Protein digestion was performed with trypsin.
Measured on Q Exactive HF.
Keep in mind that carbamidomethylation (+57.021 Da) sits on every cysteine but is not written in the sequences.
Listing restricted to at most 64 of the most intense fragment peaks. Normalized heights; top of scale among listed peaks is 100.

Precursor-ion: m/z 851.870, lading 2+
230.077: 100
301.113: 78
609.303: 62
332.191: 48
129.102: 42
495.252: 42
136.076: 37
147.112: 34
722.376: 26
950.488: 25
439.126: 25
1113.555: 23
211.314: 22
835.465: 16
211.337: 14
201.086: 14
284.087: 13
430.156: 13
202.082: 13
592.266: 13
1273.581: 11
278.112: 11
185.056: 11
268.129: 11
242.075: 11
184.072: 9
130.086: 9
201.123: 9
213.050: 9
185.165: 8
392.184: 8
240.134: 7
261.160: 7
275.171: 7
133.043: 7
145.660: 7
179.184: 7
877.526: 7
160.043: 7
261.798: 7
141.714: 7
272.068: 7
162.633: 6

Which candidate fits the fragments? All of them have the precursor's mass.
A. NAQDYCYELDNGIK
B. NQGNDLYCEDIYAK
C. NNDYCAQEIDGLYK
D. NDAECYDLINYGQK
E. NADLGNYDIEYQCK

Chosen: D (NDAECYDLINYGQK).

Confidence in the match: 99%
Peak labels: 230.08: b2+; 301.11: b3+; 609.30: y5+; 332.19: y3+; 129.10: y1-H2O+; 495.25: y4+; 136.08: imm Y; 147.11: y1+; 722.38: y6+; 950.49: y8+; 439.13: internal-CYD; 1113.56: y9+; 835.47: y7+; 201.09: internal-AE; 284.09: b3-NH3+; 430.16: b4+; 202.08: a2+; 592.27: y5-NH3+; 1273.58: y10+; 278.11: internal-NY; 130.09: y1-NH3+; 213.05: b2-NH3+; 275.17: y2+; 133.04: imm C(cam)